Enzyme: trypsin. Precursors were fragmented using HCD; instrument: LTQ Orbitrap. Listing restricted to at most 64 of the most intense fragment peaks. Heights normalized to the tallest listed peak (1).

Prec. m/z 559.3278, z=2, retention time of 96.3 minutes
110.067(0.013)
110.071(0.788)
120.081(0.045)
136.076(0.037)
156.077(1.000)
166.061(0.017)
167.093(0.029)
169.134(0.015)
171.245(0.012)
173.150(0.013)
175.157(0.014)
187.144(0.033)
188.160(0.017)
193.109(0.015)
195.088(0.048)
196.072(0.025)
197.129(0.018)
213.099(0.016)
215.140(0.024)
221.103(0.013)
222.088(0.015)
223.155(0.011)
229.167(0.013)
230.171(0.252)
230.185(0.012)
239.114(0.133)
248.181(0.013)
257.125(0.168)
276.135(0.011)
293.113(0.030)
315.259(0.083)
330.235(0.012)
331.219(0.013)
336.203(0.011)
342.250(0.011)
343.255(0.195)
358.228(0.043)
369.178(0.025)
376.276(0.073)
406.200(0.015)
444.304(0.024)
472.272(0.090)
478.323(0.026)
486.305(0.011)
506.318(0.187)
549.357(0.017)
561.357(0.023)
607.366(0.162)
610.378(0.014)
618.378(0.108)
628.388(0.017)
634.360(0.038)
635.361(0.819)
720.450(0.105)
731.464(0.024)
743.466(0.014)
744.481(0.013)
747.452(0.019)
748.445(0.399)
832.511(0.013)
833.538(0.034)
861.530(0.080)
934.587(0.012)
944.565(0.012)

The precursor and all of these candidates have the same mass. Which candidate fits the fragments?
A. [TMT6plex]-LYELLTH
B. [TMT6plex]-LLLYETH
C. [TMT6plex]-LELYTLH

Selected: A, [TMT6plex]-LYELLTH. Tally of matched b and y ions: 7 for A, 4 for B and 3 for C.

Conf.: very strong
Identified fragments:
110.071: immonium H
136.076: immonium Y
156.077: y1
187.144: int. LT-CO
197.129: int. LT-H2O
215.140: int. LT
230.171: cleaved tag
239.114: y2-H2O
257.125: y2
293.113: int. YE
315.259: a1
343.255: b1
406.200: int. YEL
478.323: a2
506.318: b2
607.366: a3
635.361: b3
720.450: a4
748.445: b4
833.538: a5
861.530: b5
944.565: b6-H2O